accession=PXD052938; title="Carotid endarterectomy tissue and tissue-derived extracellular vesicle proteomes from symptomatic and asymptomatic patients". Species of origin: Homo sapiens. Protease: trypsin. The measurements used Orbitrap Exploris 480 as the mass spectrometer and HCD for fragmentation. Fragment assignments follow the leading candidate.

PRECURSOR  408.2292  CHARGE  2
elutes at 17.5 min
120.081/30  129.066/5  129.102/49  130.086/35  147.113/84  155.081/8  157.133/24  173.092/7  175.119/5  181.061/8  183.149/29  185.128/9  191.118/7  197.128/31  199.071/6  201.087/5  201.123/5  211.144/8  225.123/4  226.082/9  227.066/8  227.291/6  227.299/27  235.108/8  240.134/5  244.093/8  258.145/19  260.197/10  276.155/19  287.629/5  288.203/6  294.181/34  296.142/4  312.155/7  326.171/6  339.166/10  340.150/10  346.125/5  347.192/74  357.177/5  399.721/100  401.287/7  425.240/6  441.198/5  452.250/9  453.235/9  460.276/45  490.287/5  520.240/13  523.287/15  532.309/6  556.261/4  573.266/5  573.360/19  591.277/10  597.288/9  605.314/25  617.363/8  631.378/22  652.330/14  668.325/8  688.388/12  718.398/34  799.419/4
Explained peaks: 147.113 y_1, 129.102 y_1-H2O, 130.086 y_1-NH3, 718.398 y_6, 183.149 a_2, 605.314 y_5, 260.197 y_2, 211.144 b_2, 326.171 b_3, 346.125 int. DET, 490.287 y_4, 556.261 b_5
Proposed sequence: PLDETLK
Confidence: 0.95
Runners-up: none found
Elemental formula: C36H62N8O13 | Error: +0.3 ppm | Backbone bonds with an ion: 5 of 6 | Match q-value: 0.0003 | Organism: Homo sapiens | Precursor neutral mass: 814.444 Da